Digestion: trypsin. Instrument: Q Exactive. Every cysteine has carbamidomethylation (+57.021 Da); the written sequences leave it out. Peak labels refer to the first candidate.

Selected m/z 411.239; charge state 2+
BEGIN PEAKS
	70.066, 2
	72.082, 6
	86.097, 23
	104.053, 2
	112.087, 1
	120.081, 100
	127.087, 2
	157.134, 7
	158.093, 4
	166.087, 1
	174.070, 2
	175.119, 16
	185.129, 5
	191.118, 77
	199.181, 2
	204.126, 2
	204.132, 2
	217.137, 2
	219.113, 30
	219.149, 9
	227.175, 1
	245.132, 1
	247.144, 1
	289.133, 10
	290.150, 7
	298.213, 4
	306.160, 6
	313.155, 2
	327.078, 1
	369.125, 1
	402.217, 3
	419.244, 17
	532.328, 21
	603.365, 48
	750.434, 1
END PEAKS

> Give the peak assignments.
  175.119 y1
  306.160 y2
  419.244 y3
  532.328 y4
  603.365 y5
  750.434 y6
  219.113 b2
  290.150 b3
  158.093 y1-NH3
  289.133 y2-NH3
  402.217 y3-NH3
  191.118 a2
  157.134 AL-CO internal
  185.129 AL internal
  199.181 LI-CO internal
  217.137 IM-CO internal
  227.175 LI internal
  245.132 IM internal
  298.213 ALI internal
  86.097 Imm-L/I
  104.053 Imm-M
  112.087 Imm-R-NH3
  120.081 Imm-F

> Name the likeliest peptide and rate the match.
1. AFALIMR, probability 98%

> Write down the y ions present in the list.
y1, y2, y3, y4, y5 and y6.